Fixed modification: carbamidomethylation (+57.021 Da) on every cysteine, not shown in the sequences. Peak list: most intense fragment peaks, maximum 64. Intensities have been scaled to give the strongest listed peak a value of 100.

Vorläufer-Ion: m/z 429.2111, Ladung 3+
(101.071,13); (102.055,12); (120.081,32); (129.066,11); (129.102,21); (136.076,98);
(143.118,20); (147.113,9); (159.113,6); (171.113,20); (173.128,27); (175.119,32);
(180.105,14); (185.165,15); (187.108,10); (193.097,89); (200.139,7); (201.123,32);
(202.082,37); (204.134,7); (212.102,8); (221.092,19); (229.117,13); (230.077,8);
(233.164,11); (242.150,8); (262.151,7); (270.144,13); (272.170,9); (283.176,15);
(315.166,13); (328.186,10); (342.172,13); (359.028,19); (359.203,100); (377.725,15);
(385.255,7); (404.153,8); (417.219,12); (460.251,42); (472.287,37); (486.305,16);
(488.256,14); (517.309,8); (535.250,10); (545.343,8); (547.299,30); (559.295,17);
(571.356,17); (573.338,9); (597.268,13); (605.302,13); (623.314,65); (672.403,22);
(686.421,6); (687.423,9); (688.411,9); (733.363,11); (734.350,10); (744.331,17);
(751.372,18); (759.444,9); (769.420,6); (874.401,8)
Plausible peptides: {"GYSNIQYTPSR": 0.99}
Molecular formula: C56H84N16O19 | Calculated monoisotopic mass: 1284.6099 Da | Cleavages seen: 7 of 10 | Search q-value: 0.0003 | Residues whose order the peaks leave open: G1-Y2, S3-I5
Assigned peaks:
- 101.071: Q immonium
- 136.076: Y immonium
- 175.119: y1
- 180.105: y3²⁺
- 193.097: a2
- 202.082: internal SN
- 221.092: b2
- 242.150: internal IQ
- 262.151: y2
- 315.166: internal SNI
- 359.203: y3
- 404.153: b4-H2O
- 460.251: y4
- 535.250: b5
- 605.302: y5-H2O
- 623.314: y5
- 733.363: y6-H2O
- 734.350: y6-NH3
- 751.372: y6

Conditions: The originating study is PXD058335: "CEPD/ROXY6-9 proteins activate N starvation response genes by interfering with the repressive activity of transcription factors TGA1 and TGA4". The sample under study is from Arabidopsis thaliana. Proteins were proteolysed with trypsin. Acquired on Q Exactive HF. Fragments with a clear isotope pattern were recalculated as singly charged ions.